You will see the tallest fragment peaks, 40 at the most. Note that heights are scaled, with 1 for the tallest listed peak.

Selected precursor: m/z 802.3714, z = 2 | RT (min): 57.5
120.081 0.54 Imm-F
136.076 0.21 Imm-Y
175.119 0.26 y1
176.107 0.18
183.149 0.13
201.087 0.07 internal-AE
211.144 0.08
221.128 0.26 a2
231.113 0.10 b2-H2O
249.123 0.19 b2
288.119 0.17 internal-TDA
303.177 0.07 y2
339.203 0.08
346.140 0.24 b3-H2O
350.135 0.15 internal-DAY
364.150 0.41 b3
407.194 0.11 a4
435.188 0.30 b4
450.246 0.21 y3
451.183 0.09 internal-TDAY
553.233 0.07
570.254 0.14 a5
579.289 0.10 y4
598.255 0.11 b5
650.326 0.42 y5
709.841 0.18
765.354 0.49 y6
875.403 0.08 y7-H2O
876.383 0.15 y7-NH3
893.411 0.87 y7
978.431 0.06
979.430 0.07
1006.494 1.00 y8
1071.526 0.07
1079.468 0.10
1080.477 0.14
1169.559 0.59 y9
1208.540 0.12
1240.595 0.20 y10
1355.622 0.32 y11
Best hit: FTDAYLQDAEFQR 0.99
Modifications: none
Theoretical neutral mass: 1602.7314 Da
Organism: Paracoccus denitrificans
Observed mass: 1602.728 Da

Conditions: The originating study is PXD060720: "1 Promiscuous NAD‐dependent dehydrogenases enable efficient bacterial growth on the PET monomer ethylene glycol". The sample was taken from Paracoccus denitrificans SD1. Experimental condition: material: cells. The protease used was trypsin. Instrument: Orbitrap Exploris 480; fragmentation: HCD.